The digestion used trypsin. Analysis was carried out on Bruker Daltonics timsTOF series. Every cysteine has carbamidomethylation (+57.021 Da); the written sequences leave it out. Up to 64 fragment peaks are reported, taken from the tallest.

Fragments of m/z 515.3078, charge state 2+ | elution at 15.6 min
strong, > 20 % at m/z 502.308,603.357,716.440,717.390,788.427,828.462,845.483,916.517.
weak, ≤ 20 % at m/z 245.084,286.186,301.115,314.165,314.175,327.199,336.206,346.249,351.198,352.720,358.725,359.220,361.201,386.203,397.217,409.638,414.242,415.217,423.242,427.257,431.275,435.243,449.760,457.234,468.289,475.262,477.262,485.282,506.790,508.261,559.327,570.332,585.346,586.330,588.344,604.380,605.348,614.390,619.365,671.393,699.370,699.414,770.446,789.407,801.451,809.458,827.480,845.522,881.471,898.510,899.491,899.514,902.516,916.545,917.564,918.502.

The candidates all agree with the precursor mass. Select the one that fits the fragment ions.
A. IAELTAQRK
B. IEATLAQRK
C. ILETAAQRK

Option A.

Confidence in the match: 0.99
Assignments: 431.275 (y3) | 502.308 (y4) | 603.357 (y5) | 716.440 (y6) | 358.725 (y6++) | 845.483 (y7) | 423.242 (y7++) | 916.517 (y8) | 314.175 (b3) | 427.257 (b4) | 286.186 (y2-NH3) | 414.242 (y3-NH3) | 485.282 (y4-NH3) | 585.346 (y5-H2O) | 586.330 (y5-NH3) | 699.414 (y6-NH3) | 827.480 (y7-H2O) | 828.462 (y7-NH3) | 898.510 (y8-H2O) | 899.491 (y8-NH3) | 449.760 (y8-H2O++) | 506.790 (p-NH3++) | 415.217 (int AELT)